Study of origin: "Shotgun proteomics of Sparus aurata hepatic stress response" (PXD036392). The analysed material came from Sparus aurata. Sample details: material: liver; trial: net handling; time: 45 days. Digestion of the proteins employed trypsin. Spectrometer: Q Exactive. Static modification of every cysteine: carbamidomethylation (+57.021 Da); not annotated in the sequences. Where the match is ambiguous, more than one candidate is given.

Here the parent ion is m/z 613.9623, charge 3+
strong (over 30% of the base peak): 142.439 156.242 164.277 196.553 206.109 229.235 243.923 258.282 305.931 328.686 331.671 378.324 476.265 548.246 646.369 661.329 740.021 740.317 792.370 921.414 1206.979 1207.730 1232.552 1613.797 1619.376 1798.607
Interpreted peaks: {"y4": 476.265, "y6 +GI": 646.369, "b4": 548.246, "b5 +I": 661.329, "b6 +M": 792.370, "b7 +E": 921.414}
Proposed sequence: RFDEIMEASDGIMVAR
Estimated confidence: 90%
Modifications: none
Mass error: -0.2 ppm
Explained intensity: 28%